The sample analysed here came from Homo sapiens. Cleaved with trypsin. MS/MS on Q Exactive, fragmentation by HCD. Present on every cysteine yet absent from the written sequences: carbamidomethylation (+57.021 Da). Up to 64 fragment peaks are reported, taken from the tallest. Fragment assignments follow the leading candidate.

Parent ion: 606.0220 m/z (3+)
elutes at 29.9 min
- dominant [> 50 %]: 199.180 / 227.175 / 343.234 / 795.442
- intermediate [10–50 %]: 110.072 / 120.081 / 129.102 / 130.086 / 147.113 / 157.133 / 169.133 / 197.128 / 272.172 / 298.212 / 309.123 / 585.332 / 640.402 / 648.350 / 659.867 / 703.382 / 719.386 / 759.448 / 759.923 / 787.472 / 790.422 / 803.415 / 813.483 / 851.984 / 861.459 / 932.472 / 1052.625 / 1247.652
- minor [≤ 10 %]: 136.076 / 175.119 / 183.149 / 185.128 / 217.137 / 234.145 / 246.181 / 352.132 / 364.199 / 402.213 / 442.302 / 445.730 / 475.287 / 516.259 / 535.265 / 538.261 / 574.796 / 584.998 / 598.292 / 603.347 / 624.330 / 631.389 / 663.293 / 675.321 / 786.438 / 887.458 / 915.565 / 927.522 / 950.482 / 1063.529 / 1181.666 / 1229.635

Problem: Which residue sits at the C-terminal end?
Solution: Lysine [K].

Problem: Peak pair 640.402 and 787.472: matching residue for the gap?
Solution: Here the gap is 147.070, a match for phenylalanine (F) with its residue mass of 147.068.

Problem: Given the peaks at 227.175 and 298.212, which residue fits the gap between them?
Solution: Spacing 71.037 -> alanine (A), residue mass 71.037.

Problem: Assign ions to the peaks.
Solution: 147.11 -> y(1); 246.18 -> y(2); 343.23 -> y(3); 442.30 -> y(4); 640.40 -> y(6); 787.47 -> y(7); 915.57 -> y(8); 1052.63 -> y(9); 1181.67 -> y(10); 659.87 -> y(11)++; 703.38 -> y(12)++; 759.92 -> y(13)++; 795.44 -> y(14)++; 851.98 -> y(15)++; 227.18 -> b(2); 298.21 -> b(3); 129.10 -> y(1)-H2O; 130.09 -> y(1)-NH3; 786.44 -> y(14)-H2O++; 199.18 -> a(2); 157.13 -> int. LA-CO; 169.13 -> int. VP-CO; 185.13 -> int. LA; 197.13 -> int. VP; 110.07 -> imm. H; 120.08 -> imm. F

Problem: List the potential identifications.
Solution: LLALSHEHKFPTVPVK (prob. 99%)
Probably mixed in: RMLDM(ox)KVNPIQGLASK, 3+, precursor 606.33. Ions: 234.15 -> y(2); 475.29 -> y(5); 516.26 -> b(4); 603.35 -> y(6); 663.29 -> b(5); 813.48 -> y(8); 927.52 -> y(9)